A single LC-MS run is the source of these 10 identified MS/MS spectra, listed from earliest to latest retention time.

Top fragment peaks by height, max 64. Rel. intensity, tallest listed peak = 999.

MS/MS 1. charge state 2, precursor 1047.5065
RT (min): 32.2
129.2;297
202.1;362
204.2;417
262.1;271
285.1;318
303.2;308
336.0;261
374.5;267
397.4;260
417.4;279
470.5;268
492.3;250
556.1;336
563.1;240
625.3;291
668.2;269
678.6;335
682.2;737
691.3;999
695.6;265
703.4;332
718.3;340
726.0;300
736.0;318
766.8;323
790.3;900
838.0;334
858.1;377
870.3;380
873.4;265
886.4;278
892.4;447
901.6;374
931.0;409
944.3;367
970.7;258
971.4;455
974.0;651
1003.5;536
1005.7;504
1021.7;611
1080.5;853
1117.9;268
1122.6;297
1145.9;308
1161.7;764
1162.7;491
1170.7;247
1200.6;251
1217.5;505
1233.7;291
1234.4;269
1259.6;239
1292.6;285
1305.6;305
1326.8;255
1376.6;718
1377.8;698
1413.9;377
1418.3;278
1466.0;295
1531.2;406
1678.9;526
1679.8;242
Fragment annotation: 262.1 (y2 +SR), 691.3 (y6), 790.3 (y7 +V), 1003.5 (y9 +NV), 1161.7 (y11 +AS), 1376.6 (y13 +SQ), 1678.9 (y16 +SNT), 202.1 (b2 +NS), 303.2 (b3 +T), 718.3 (b7), 285.1 (b3-H2O), 1162.7 (y11 13C), 1377.8 (y13 13C), 1679.8 (y16 13C)
ID: NSTISNTSQASNVVQTAESR
Estimated confidence: 99%
Calculated monoisotopic mass: 2092.9985 Da | Backbone bonds with an ion: 9 of 19

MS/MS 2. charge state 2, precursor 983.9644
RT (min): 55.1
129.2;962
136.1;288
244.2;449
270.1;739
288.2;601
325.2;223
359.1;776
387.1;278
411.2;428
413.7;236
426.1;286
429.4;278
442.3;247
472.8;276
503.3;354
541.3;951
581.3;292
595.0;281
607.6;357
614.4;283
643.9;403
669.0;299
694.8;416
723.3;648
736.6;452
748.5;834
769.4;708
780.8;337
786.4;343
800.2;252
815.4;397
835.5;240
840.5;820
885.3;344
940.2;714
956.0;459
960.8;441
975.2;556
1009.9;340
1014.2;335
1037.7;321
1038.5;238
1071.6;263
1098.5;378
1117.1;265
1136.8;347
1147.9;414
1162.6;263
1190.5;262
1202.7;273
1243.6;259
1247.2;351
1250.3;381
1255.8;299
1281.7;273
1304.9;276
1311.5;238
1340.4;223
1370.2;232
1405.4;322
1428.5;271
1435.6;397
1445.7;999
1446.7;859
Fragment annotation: 840.5 (y7), 1445.7 (y12), 723.3 (y12++), 288.2 (b3 +DTA), 359.1 (b4 +A), 129.2 (y1-H2O), 270.1 (b3-H2O), 975.2 (precursor-H2O++), 136.1 (immonium Y), 1446.7 (y12 13C)
ID: DTAAYPEEHLYVMVNSK
Estimated confidence: 90%
Calculated monoisotopic mass: 1965.9142 Da | Backbone bonds with an ion: 4 of 16

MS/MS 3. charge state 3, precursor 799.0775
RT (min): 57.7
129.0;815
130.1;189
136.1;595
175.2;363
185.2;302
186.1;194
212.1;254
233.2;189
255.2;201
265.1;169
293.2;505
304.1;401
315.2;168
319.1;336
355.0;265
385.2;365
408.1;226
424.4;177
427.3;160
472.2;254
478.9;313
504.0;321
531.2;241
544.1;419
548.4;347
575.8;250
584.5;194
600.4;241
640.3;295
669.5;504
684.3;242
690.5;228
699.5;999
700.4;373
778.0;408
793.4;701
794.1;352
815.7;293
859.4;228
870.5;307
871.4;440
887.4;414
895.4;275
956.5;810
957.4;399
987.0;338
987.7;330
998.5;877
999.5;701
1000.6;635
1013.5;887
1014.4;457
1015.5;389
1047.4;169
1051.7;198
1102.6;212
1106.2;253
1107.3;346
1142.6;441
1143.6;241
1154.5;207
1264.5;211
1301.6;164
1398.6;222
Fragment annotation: 175.2 (y1 +R), 304.1 (y2 +E), 859.4 (y8), 956.5 (y9 +P), 478.9 (y9++), 1013.5 (y10 +G), 1142.6 (y11 +E), 699.5 (y14++ +PGT), 1106.2 (y20++), 185.2 (b2 +(ac)-AA), 684.3 (b6), 870.5 (b7 +W), 998.5 (b8 +K), 548.4 (b9++ +P), 600.4 (y5-NH3), 690.5 (y14-H2O++), 793.4 (precursor-H2O+++), 957.4 (y9 13C), 999.5 (b8 13C), 1014.4 (y10 13C), 1143.6 (y11 13C)
ID: (ac)-AAPVRFWKPGTEGPGANIAEER
Estimated confidence: 99%
Calculated monoisotopic mass: 2394.2080 Da | Backbone bonds with an ion: 11 of 21

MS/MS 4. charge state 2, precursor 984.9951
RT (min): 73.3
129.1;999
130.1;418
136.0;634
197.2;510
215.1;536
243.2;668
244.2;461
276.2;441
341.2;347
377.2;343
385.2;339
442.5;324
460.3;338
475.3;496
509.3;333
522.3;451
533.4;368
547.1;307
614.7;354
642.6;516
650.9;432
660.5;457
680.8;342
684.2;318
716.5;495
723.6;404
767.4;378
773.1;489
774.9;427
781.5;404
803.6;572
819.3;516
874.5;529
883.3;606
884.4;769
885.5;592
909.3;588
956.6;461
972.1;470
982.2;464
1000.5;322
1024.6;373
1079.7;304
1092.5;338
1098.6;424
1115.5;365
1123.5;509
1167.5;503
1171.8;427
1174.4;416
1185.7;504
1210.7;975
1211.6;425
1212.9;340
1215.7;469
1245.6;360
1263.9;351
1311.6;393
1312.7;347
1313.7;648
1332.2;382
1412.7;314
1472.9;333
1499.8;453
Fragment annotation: 276.2 (y2 +EK), 475.3 (y4 +AQ), 909.3 (y8), 1123.5 (y10 +TI), 1210.7 (y11 +S), 1311.6 (y12 +T), 1412.7 (y13 +T), 1499.8 (y14 +S), 243.2 (b2 +EL), 129.1 (y1-H2O), 215.1 (a2), 1211.6 (y11 13C), 1312.7 (y12 13C)
ID: ELLNSTTSTIESFAAQEK
Estimated confidence: 99%
Calculated monoisotopic mass: 1967.9688 Da | Backbone bonds with an ion: 9 of 17

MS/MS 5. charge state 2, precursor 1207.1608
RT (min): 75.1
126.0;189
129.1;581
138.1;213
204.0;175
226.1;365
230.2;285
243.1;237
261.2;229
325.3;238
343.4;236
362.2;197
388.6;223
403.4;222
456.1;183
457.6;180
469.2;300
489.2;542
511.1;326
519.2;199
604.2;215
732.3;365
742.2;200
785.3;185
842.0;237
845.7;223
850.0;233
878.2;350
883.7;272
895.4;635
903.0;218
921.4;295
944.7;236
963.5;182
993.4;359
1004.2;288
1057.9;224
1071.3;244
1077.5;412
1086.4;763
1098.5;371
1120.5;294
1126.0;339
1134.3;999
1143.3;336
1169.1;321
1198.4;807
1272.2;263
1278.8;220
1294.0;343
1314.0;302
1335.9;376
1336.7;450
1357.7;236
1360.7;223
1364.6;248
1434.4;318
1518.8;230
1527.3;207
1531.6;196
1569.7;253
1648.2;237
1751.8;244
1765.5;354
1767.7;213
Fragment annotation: 489.2 (y4), 1518.8 (y13), 903.0 (y16++ +ATL), 1057.9 (y19++ +RPG), 1086.4 (y20++ +G), 243.1 (b2 +IE), 456.1 (b4 +GR), 895.4 (b9), 1569.7 (b15), 785.3 (b15++), 842.0 (b16++ +I), 1134.3 (b21++), 129.1 (y1-H2O), 1198.4 (precursor-H2O++)
ID: IEGRPGATLPPMDFSILETKLK
Estimated confidence: 99%
Calculated monoisotopic mass: 2412.3087 Da | Backbone bonds with an ion: 9 of 21

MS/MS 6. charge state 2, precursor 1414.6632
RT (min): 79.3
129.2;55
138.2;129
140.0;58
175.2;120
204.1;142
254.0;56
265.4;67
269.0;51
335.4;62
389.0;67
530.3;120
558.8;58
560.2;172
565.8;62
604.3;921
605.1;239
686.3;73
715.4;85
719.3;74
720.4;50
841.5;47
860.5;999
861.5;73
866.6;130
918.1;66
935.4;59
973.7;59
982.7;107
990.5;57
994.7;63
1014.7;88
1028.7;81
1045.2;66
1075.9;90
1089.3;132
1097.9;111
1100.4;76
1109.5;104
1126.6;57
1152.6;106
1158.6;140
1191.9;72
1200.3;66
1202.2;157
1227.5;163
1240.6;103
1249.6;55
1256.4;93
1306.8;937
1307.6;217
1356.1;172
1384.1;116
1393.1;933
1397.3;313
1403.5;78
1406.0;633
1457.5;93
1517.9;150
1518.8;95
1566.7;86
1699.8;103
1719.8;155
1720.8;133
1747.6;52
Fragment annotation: 175.2 (y1 +R), 604.3 (y6), 719.3 (y7 +D), 990.5 (y10 +TGI), 1517.9 (y14), 1719.8 (y16 +SD), 860.5 (y16++), 918.1 (y17++ +D), 1227.5 (y23++), 1306.8 (y25++ +AS), 560.2 (b6), 1109.5 (b11), 1406.0 (precursor-H2O++), 1518.8 (y14 13C), 1720.8 (y16 13C)
ID: TDASNASSFLDSDELERTGIDLGTTGR
Estimated confidence: 90%
Calculated monoisotopic mass: 2827.3108 Da | Backbone bonds with an ion: 10 of 26

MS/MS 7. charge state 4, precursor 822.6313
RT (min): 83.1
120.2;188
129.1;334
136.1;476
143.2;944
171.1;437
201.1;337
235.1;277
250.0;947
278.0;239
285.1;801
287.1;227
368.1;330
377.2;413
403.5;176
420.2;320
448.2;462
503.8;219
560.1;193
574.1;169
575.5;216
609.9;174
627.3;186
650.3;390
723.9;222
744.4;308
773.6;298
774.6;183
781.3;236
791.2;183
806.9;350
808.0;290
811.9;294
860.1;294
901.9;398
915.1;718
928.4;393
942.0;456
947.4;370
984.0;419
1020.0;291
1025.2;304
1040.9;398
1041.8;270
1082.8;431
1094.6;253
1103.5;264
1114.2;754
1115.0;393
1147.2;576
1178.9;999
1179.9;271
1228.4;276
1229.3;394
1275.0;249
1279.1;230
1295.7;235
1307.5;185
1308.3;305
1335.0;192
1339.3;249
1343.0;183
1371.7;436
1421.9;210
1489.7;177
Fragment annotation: 650.3 (y5), 781.3 (y6 +M), 928.4 (y7 +F), 1489.7 (y11), 984.0 (y15++), 1040.9 (y16++ +I), 1114.2 (y17++ +F), 1178.9 (y18++ +E), 1228.4 (y19++ +V), 1307.5 (y21++ +GT), 1343.0 (y22++ +A), 947.4 (y24+++ +VG), 171.1 (b2 +AV), 285.1 (b3 +N), 448.2 (b4 +Y), 1025.2 (b19++), 143.2 (a2), 120.2 (immonium F), 136.1 (immonium Y)
ID: AVNYVGAGTVEFIM(ox)DSKHNFYFMEMNTR
Estimated confidence: 98%
Calculated monoisotopic mass: 3286.4886 Da | Backbone bonds with an ion: 15 of 27

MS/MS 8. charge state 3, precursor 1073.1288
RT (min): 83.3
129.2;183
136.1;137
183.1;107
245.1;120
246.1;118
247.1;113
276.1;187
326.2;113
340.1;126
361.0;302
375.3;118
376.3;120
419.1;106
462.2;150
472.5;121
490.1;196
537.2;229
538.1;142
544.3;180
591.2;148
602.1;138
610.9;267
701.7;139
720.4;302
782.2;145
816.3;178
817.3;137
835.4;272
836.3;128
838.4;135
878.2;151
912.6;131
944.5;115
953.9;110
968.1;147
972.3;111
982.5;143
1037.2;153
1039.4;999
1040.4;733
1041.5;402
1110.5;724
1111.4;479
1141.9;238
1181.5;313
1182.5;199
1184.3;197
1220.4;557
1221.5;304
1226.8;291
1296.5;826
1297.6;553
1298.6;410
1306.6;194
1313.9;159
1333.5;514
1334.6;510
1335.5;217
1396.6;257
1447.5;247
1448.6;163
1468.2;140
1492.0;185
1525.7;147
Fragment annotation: 276.1 (y2 +TR), 462.2 (y3 +W), 591.2 (y4 +E), 720.4 (y5 +E), 835.4 (y6 +D), 982.5 (y7 +F), 1039.4 (y8 +G), 1110.5 (y9 +A), 1181.5 (y10 +A), 1296.5 (y11 +D), 816.3 (b7), 537.2 (b9++ +QE), 1220.4 (b10 +F), 610.9 (b10++), 1333.5 (b11 +I), 1447.5 (b12 +N), 1313.9 (b23++), 838.4 (b14-H2O++), 836.3 (y6 13C), 1040.4 (y8 13C), 1111.4 (y9 13C), 1182.5 (y10 13C), 1221.5 (b10 13C), 1297.6 (y11 13C), 1334.6 (b11 13C), 1448.6 (b12 13C)
ID: TGDQEERQEFINMDEVDAAGFDEEWTR
Estimated confidence: 99%
Calculated monoisotopic mass: 3216.3578 Da | Backbone bonds with an ion: 15 of 26

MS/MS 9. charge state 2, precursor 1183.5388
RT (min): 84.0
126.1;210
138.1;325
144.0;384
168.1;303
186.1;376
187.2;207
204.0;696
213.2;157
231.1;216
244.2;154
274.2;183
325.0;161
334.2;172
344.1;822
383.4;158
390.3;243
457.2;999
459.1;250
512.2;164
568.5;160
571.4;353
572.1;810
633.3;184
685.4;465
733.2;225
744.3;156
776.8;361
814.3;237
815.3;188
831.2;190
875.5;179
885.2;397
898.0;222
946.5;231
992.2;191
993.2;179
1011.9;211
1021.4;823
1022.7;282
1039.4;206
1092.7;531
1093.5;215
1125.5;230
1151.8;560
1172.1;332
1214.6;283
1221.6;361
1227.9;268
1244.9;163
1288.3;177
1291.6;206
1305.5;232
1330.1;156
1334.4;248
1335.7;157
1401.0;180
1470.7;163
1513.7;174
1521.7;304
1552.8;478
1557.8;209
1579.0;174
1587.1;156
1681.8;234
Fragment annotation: 390.3 (y3 +ENK), 633.3 (y5 +KD), 1021.4 (y8 +PYQ), 1092.7 (y9 +A), 1221.6 (y10 +E), 1552.8 (y13 +AM(ox)L), 776.8 (y13++), 1681.8 (y14 +E), 898.0 (y15++ +I), 1011.9 (y17++ +ID), 344.1 (b3 +(ac)-ADD), 457.2 (b4 +I), 572.1 (b5 +D), 685.4 (b6 +I), 814.3 (b7 +E), 885.2 (b8 +A), 244.2 (y2-NH3), 744.3 (y6-NH3), 946.5 (y16-H2O++), 1093.5 (y9 13C)
ID: (ac)-ADDIDIEAM(ox)LEAPYQKDENK
Estimated confidence: 99%
Calculated monoisotopic mass: 2365.0631 Da | Backbone bonds with an ion: 11 of 19

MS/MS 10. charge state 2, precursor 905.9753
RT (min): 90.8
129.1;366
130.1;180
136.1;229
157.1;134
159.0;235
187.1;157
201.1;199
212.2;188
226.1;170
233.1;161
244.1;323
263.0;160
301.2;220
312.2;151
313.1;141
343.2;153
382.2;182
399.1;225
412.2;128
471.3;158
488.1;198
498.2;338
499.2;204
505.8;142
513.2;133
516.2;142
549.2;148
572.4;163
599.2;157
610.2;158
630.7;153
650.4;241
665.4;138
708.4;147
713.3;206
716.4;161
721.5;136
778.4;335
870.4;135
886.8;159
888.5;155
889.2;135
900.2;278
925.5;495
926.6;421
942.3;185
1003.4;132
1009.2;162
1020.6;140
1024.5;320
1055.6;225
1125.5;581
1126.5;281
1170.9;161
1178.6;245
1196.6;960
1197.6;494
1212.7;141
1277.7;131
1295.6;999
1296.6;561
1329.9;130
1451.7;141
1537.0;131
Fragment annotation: 549.2 (y5), 650.4 (y6 +T), 721.5 (y7 +A), 778.4 (y8 +G), 925.5 (y9 +F), 1024.5 (y10 +V), 513.2 (y10++), 1125.5 (y11 +T), 1196.6 (y12 +A), 1295.6 (y13 +V), 1451.7 (y15 +GV), 159.0 (b2 +SA), 516.2 (b6), 157.1 (y1-H2O), 1277.7 (y13-H2O), 343.2 (b4-NH3), 399.1 (b5-H2O), 498.2 (b6-H2O), 488.1 (a6), 1126.5 (y11 13C), 1197.6 (y12 13C), 1296.6 (y13 13C)
ID: SANSGVVATVFGATGFLGR
Estimated confidence: 99%
Calculated monoisotopic mass: 1809.9373 Da | Backbone bonds with an ion: 11 of 18

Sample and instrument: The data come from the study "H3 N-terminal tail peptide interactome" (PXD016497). Sample organism: Xenopus laevis. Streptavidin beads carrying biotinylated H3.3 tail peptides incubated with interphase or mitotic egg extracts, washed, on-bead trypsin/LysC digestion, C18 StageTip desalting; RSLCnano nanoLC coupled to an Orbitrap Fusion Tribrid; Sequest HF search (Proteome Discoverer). Sample conditions: material: egg extract; extract: biotinylated H3.3 N-terminal tail peptide pull-down, streptavidin beads. The proteins were cleaved with trypsin. Fragment ions were generated by HCD. Low-resolution MS/MS; allow 0.5 m/z on fragment masses.